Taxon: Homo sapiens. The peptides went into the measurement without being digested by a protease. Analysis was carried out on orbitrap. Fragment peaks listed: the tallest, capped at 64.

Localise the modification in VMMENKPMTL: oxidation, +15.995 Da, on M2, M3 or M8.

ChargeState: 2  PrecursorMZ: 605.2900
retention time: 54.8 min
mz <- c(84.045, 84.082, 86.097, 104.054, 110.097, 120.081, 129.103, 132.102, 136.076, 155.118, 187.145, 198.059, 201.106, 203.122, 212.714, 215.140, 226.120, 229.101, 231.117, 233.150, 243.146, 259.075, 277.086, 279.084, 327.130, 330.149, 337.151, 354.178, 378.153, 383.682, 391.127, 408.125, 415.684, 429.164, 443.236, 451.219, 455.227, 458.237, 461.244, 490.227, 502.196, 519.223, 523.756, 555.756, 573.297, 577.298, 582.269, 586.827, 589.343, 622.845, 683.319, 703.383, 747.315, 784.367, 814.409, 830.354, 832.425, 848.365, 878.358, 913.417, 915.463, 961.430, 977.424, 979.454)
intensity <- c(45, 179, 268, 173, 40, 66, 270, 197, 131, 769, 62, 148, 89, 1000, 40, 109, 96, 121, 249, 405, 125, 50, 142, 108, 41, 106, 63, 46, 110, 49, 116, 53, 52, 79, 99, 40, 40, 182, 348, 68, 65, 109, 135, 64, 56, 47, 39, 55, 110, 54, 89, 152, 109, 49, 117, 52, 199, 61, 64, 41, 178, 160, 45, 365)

The modification is on M3: VMM[+15.9949]ENKPMTL. Judged by b2 at 231.117 and y8 at 979.454, the fit is to M3 and not to M2. Localization to M3 is in line with y4 at 461.244, y6 at 703.383 and y7 at 832.425; localization to M8 is not.

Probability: 99%
Fragment assignments: 84.045 imm E-H2O, 84.082 imm K-NH3, 86.097 imm L/I, 104.054 imm M, 132.102 y1, 201.106 internal PM-CO, 203.122 a2, 215.140 y2-H2O, 229.101 internal PM, 231.117 b2, 233.150 y2, 243.146 internal NK, 259.075 internal M[+15.9949]E-H2O, 277.086 internal M[+15.9949]E, 279.084 internal MM[+15.9949], 330.149 internal PMT, 378.153 b3, 391.127 internal M[+15.9949]EN, 408.125 internal MM[+15.9949]E, 443.236 y4-H2O, 461.244 y4, 519.223 internal M[+15.9949]ENK, 523.756 y9-CH4SO^2, 555.756 y9^2, 589.343 y5, 703.383 y6, 814.409 y7-H2O, 832.425 y7, 915.463 y8-CH4SO, 977.424 b8, 979.454 y8